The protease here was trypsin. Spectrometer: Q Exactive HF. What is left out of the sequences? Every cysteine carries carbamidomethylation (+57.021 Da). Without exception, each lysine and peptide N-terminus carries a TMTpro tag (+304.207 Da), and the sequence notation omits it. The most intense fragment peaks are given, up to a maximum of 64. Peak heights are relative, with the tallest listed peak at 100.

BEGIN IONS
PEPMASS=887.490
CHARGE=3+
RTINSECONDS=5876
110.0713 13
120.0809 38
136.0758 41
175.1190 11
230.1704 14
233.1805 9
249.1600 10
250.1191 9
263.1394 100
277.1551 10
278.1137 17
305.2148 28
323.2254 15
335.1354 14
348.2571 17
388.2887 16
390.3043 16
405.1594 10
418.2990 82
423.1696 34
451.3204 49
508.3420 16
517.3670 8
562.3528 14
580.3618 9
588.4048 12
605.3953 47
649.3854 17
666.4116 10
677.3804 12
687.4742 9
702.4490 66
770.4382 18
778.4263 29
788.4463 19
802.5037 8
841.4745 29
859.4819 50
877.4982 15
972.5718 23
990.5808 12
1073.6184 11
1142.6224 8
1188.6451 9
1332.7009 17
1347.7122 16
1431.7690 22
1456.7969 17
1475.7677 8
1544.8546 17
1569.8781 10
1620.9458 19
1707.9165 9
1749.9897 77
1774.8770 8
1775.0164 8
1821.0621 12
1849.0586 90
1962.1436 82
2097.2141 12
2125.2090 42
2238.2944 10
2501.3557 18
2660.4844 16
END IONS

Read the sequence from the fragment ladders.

The neutral mass of the precursor (m/z 887.490, 3+) is 2659.448 Da.

Beginning at a proton (1.007), read the b ions from the N-terminus:
b1 418.2990: +417.2917 = L/I with the terminal +304.21
b ion 788.4463: +370.1473 = a gap (residues unknown)
b ion 859.4819: +71.0356 = A
b ion 972.5718: +113.0899 = L/I
b ion 1073.6184: +101.0466 = T
b ion 1188.6451: +115.0267 = D
b ion 1620.9458: +432.3007 = K(+304.21)
b ion 1749.9897: +129.0439 = E
b ion 1849.0586: +99.0689 = V
b ion 1962.1436: +113.0850 = L/I
b ion 2125.2090: +163.0654 = Y
b ion 2238.2944: +113.0854 = L/I
Final b -> MH+ less water: 404.15 = a gap (residues unknown)

Result: L{370.1473}ALTDKEVLYL{404.15}, incomplete where a mass is shown. Leu and Ile weigh the same, so both are written L.

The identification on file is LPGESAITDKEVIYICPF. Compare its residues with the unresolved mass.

370.1473: PGES, 370.149 by calculation
404.15: C(+57.02)PF, 404.152 by calculation
Total: 2659.443 Da calculated, 2659.448 Da from the precursor.

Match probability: 99%
Peak identities:
y2	263.1394
y3	423.1696
b1	418.2990
b5	788.4463
b6	859.4819
b7	972.5718
b8	1073.6184
b9	1188.6451
b10	1620.9458
b11	1749.9897
b12	1849.0586
b13	1962.1436
b14	2125.2090
b15	2238.2944
y3-H2O	405.1594
b5-H2O	770.4382
b6-H2O	841.4745
a1	390.3043
a12	1821.0621
a14	2097.2141
int(IY-CO)	249.1600
int(IY)	277.1551
int(KE)	562.3528
int(TDK)	649.3854
int(DKE)	677.3804
int(TDKE)	778.4263
imm F	120.0809
imm Y	136.0758
whole tag	305.2148